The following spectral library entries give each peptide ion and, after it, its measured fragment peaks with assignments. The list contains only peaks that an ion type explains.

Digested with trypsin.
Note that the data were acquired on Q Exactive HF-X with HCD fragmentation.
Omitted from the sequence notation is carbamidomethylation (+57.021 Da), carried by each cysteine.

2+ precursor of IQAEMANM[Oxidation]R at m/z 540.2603
104.055 | 3 imm M
172.110 | 2 internal-QA-CO
175.122 | 6 y1+
183.080 | 4 internal-AE-H2O
200.106 | 6 internal-QA
201.090 | 3 internal-AE
214.157 | 6 a2+
225.126 | 26 b2-NH3+
242.153 | 70 b2+
296.164 | 2 b3-NH3+
313.192 | 17 b3+
329.150 | 3 internal-QAE
372.205 | 4 y3-CH4SO+
436.203 | 10 y3+
442.239 | 3 b4+
443.245 | 7 y4-CH4SO+
474.711 | 29 y8-H2O++
483.719 | 2 y8++
507.241 | 22 y4+
574.284 | 18 y5-CH4SO+
638.282 | 25 y5+
703.329 | 18 y6-CH4SO+
749.312 | 3 y6-H2O+
767.327 | 23 y6+
774.366 | 100 y7-CH4SO+
838.365 | 98 y7+
902.422 | 5 y8-CH4SO+
949.398 | 13 y8-NH3+
966.427 | 8 y8+
Probability correct: 99%

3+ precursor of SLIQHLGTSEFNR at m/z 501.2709
102.057 | 10 imm E
110.073 | 14 imm H
120.083 | 5 imm F
173.131 | 100 a2+
175.121 | 4 y1+
183.115 | 7 b2-H2O+
199.183 | 14 internal-LI-CO
201.126 | 23 b2+
223.158 | 6 internal-HL-CO
227.179 | 5 internal-LI
242.153 | 6 internal-IQ
251.154 | 8 internal-HL
266.129 | 4 internal-QH
379.214 | 20 internal-IQH
436.236 | 12 y3+
492.301 | 4 internal-LIQH
521.762 | 5 y9-H2O++
530.769 | 27 y9++
565.279 | 6 y4+
585.793 | 10 y10-H2O++
586.289 | 12 y10-NH3++
642.340 | 4 y11-H2O++
651.343 | 14 y11++
652.316 | 11 y5+
753.366 | 6 y6+
792.376 | 4 y7-H2O+
810.385 | 35 y7+
923.471 | 21 y8+
1060.530 | 14 y9+
Probability correct: 99%

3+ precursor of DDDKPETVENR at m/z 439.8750
102.057 | 16 imm E
175.122 | 18 y1+
203.069 | 29 a2+
227.106 | 13 internal-PE
231.063 | 17 b2+
244.131 | 9 internal-DK
259.143 | 13 y4++
289.166 | 42 y2+
400.199 | 10 y3-H2O+
401.185 | 9 y3-NH3+
413.714 | 11 y7-H2O++
418.210 | 100 y3+
422.718 | 16 y7++
517.278 | 42 y4+
544.277 | 18 y9++
601.791 | 12 y10++
618.328 | 22 y5+
783.326 | 17 b7-H2O+
844.430 | 50 y7+
Probability correct: 99%

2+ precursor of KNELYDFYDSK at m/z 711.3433
101.109 | 10 a1+
102.057 | 6 imm E
120.083 | 12 imm F
129.104 | 100 y1-H2O+
130.088 | 12 y1-NH3+
136.078 | 27 imm Y
147.115 | 24 y1+
216.137 | 11 y2-H2O+
226.122 | 14 b2-NH3+
234.148 | 69 y2+
243.151 | 9 b2+
349.176 | 19 y3+
355.166 | 7 b3-NH3+
357.182 | 9 internal-NEL
372.194 | 10 b3+
426.170 | 7 internal-YDF
468.251 | 8 b4-NH3+
485.280 | 7 b4+
512.241 | 16 y4+
648.348 | 6 b5+
659.313 | 26 y5+
702.340 | 10 prec-H2O++
702.830 | 22 prec-NH3++
763.373 | 10 b6+
774.336 | 18 y6+
910.441 | 8 b7+
937.407 | 28 y7+
1050.491 | 19 y8+
1179.534 | 19 y9+
1188.537 | 17 b9+
1293.584 | 28 y10+
Probability correct: 99%

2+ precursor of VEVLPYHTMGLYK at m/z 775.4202
129.104 | 7 y1-H2O+
130.088 | 3 y1-NH3+
136.078 | 8 imm Y
147.115 | 9 y1+
185.168 | 8 internal-VL-CO
201.126 | 16 a2+
213.162 | 7 internal-VL
229.121 | 100 b2+
233.132 | 10 internal-PY-CO
261.127 | 12 internal-PY
310.181 | 10 y2+
328.191 | 89 b3+
342.207 | 5 internal-EVL
413.282 | 5 a4+
425.227 | 4 y7++
441.278 | 6 b4+
480.288 | 4 y4+
546.281 | 5 y9-H2O++
555.284 | 34 y9++
611.333 | 5 y5+
611.827 | 16 y10++
661.362 | 4 y11++
712.378 | 11 y6+
725.887 | 3 y12++
849.441 | 11 y7+
1012.506 | 8 y8+
1091.556 | 8 y9-H2O+
1109.560 | 85 y9+
1222.636 | 15 y10+
1240.659 | 4 b11+
1321.717 | 6 y11+
Probability correct: 99%